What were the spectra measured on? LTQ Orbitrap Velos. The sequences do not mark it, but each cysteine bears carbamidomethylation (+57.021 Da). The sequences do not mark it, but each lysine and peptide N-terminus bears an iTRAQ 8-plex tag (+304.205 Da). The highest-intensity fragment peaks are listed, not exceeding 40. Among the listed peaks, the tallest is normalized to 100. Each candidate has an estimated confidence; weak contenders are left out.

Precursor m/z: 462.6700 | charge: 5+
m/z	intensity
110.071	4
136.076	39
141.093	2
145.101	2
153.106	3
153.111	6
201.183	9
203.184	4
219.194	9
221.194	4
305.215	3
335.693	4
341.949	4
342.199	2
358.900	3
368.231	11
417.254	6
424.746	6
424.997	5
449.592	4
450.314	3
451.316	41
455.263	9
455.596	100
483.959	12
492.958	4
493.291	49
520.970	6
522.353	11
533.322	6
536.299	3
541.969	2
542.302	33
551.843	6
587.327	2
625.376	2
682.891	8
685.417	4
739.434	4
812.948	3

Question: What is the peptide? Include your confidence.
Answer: IDHKFDLM(ox)YAK (prob. 0.99)

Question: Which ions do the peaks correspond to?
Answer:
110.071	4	immonium H
136.076	39	immonium Y
141.093	2	unassigned
145.101	2	unassigned
153.106	3	unassigned
153.111	6	unassigned
201.183	9	unassigned
203.184	4	unassigned
219.194	9	unassigned
221.194	4	unassigned
305.215	3	whole tag
335.693	4	b3^2
341.949	4	unassigned
342.199	2	unassigned
358.900	3	unassigned
368.231	11	b4^3
417.254	6	b5^3
424.746	6	unassigned
424.997	5	unassigned
449.592	4	unassigned
450.314	3	unassigned
451.316	41	y1
455.263	9	unassigned
455.596	100	b6^3
483.959	12	unassigned
492.958	4	unassigned
493.291	49	b7^3
520.970	6	unassigned
522.353	11	y2
533.322	6	b2
536.299	3	unassigned
541.969	2	unassigned
542.302	33	b8^3
551.843	6	b4^2
587.327	2	unassigned
625.376	2	b5^2
682.891	8	b6^2
685.417	4	y3
739.434	4	b7^2
812.948	3	b8^2